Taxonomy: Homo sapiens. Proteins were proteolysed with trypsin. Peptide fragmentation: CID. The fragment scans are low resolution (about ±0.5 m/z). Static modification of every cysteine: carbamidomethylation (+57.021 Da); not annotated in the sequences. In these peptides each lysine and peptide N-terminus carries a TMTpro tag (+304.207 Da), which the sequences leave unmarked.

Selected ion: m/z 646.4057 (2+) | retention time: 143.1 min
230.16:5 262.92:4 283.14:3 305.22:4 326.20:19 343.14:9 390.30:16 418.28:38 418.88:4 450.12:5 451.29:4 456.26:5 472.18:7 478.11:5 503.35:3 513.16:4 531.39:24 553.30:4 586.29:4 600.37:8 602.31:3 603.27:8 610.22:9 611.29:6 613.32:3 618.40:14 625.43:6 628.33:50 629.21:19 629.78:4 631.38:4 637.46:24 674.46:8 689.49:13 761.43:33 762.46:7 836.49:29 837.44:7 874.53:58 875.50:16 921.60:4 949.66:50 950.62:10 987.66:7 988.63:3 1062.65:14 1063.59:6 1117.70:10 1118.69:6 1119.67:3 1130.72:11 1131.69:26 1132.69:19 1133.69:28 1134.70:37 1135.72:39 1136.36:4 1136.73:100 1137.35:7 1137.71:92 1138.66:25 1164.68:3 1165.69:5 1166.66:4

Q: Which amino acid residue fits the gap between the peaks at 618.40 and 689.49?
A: Gap 71.09: alanine (A), residue mass 71.04.

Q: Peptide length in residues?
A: 9 residues.

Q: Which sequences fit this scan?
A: LLSAFLPAR
Assignment confidence: 99%

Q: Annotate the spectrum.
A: y3 at 343.14 | y4 at 456.26 | y5 at 603.27 | y6 at 674.46 | y7 at 761.43 | y8 at 874.53 | b1 at 418.28 | b2 at 531.39 | b3 at 618.40 | b4 at 689.49 | b5 at 836.49 | b6 at 949.66 | b8 at 1117.70 | y3-17 at 326.20 | y5-17 at 586.29 | b3-18 at 600.37 | a1 at 390.30 | a2 at 503.35 | a6 at 921.60 | parent-18^2+ at 637.46 | y7 isotope at 762.46 | b5 isotope at 837.44 | y8 isotope at 875.50 | b6 isotope at 950.62 | b8 isotope at 1118.69

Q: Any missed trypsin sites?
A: Zero.

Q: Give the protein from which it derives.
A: 1-acyl-sn-glycerol-3-phosphate acyltransferase epsilon (AGPAT5, Q9NUQ2), residues 37 to 45.

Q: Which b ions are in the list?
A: b1, b2, b3, b4, b5, b6 and b8.